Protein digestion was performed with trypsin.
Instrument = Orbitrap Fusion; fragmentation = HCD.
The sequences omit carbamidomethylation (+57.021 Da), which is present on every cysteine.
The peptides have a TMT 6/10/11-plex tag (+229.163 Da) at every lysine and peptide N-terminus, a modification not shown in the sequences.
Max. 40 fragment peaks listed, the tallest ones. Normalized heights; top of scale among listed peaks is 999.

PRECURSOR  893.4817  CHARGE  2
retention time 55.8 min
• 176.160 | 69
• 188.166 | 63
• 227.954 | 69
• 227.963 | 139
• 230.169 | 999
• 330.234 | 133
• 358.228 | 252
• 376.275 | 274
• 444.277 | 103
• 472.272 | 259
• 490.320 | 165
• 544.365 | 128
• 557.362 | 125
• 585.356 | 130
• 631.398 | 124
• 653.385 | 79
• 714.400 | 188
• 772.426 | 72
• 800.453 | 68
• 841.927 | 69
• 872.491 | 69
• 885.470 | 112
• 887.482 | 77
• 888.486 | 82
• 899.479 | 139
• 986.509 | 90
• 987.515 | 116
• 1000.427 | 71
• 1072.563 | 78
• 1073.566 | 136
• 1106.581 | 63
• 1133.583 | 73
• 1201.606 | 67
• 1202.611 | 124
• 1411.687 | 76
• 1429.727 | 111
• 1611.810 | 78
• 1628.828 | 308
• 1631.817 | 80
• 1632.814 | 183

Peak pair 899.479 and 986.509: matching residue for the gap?
Spacing 87.030 -> serine (S), residue mass 87.032.

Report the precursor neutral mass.
The calculation (m/z − 1.00728) × 2 returns 1784.949 Da.

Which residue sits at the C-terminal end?
It is lysine (K).

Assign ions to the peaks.
y1 = 376.28 | y2 = 490.32 | y3 = 653.39 | y4 = 800.45 | y5 = 887.48 | y7 = 1072.56 | y8 = 1201.61 | b1 = 358.23 | b2 = 472.27 | b3 = 585.36 | b4 = 714.40 | b6 = 899.48 | b7 = 986.51 | b8 = 1133.58 | a1 = 330.23 | a2 = 444.28 | a3 = 557.36 | tag ion = 230.17 | y5 isotope = 888.49

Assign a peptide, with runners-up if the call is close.
QNLEGQSFYNK [99%]